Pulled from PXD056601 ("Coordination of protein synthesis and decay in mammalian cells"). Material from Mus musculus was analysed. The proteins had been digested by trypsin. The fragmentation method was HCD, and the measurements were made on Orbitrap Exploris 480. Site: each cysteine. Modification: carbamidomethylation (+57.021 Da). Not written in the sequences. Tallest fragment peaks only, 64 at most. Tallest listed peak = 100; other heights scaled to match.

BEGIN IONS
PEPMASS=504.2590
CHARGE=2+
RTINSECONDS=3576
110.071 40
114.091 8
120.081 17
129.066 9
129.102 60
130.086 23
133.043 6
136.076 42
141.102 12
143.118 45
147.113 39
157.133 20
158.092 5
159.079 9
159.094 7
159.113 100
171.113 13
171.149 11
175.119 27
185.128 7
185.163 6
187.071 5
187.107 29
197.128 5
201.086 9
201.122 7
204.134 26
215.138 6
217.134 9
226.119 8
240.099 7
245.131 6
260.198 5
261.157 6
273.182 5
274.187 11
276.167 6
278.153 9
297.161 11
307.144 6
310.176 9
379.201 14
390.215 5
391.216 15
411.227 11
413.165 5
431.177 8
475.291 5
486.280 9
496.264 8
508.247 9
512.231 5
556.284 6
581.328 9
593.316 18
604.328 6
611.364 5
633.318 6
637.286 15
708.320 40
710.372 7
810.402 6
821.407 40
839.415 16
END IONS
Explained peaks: 129.102 y1-H2O, 130.086 y1-NH3, 147.113 y1, 159.113 a2, 187.107 b2, 278.153 y2, 379.201 y3, 431.177 internal AEET, 508.247 y4, 637.286 y5, 708.320 y6, 821.407 y7
Likeliest peptide: SVIAEETMK
Probability correct: 0.99
PTMs: none
Monoisotopic mass: 1006.5005 Da
Matched intensity: 40%
Bond coverage: 7 of 8
Protein: Solute carrier organic anion transporter family member 2A1 (Slco2a1, Q9EPT5)
Location: 289-297
Protein's organism: Mus musculus
Observed mass: 1006.503 Da
Order not shown by the fragments: S1-V2